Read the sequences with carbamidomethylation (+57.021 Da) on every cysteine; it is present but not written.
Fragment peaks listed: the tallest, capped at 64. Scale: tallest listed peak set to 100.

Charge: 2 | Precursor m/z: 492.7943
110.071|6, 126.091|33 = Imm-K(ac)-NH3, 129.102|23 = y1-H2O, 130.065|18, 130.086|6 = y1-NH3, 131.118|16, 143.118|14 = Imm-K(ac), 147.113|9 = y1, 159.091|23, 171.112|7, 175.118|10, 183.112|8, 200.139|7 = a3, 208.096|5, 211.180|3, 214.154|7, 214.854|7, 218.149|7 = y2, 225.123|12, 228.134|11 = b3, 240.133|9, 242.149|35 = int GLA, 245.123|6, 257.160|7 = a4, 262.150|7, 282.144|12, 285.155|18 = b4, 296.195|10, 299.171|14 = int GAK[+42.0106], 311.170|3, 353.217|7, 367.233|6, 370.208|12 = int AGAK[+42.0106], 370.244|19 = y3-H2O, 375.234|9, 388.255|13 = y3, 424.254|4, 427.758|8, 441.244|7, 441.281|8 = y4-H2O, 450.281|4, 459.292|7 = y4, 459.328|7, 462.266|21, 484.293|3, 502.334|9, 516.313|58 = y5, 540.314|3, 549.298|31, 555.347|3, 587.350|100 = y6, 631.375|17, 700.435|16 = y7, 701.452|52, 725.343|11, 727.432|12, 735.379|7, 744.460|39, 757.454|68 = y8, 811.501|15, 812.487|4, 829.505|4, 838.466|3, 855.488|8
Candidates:
1. GGLGLAGAK[+42.0106]AK, 0.99
PTMs: acetylation on K9
Mass error: -2.4 ppm
Matched intensity: 51%
Bonds covered: 8 of 10
Protein match: Cytochrome b-c1 complex subunit 2, mitochondrial (Uqcrc2, Q9DB77)
Position in protein: 242-252
Taxon: Mus musculus
Stretches of unproven order: G1-L3

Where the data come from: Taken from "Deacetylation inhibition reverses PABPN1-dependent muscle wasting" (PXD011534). The biological material was derived from Mus musculus. Sample details: genotype: PABPN1 knockdown (shRNA); extract: acetyl-lysine peptide enrichment. Protease: trypsin. Note that the instrument was Q Exactive.